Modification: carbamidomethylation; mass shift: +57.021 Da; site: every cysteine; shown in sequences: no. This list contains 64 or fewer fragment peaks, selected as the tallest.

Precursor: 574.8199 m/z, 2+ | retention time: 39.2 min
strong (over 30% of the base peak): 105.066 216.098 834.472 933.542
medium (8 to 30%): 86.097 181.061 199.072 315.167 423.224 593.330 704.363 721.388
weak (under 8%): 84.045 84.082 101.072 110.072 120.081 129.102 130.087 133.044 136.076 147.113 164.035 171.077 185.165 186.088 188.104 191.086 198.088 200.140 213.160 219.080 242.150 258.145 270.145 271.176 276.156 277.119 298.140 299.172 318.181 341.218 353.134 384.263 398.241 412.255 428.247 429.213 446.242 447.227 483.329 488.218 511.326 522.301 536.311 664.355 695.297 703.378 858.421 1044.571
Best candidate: SQVIQGIFEK, near certain, 99%
Modified residues: none; Error: +1.3 ppm; Share of listed intensity explained: 81%; Cleavages seen: 8 of 9; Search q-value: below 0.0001; Species: Photorhabdus laumondii; Order taken from the database: S1-Q2
Peak identities:
84.045  E-H2O immonium
84.082  K-NH3 immonium
86.097  L/I immonium
101.072  Q immonium
120.081  F immonium
129.102  y1-H2O
130.087  y1-NH3
147.113  y1
185.165  int VI-CO
186.088  int QG
188.104  a2
198.088  b2-H2O
199.072  b2-NH3
213.160  int VI
216.098  b2
242.150  int IQ
258.145  y2-H2O
276.156  y2
277.119  int FE
298.140  b3-NH3
299.172  int IQG
315.167  b3
318.181  int GIF
341.218  int QVI
398.241  int VIQG
412.255  int IQGI
423.224  y3
428.247  b4
446.242  int QGIF
447.227  int GIFE
522.301  y9-H2O(2+)
536.311  y4
593.330  y5
703.378  y6-H2O
704.363  y6-NH3
721.388  y6
834.472  y7
933.542  y8
1044.571  y9-NH3

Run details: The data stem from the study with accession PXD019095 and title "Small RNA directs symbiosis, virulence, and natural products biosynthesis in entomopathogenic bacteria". The sample was prepared from Photorhabdus laumondii. Enzyme: trypsin. Spectra were acquired on Q Exactive.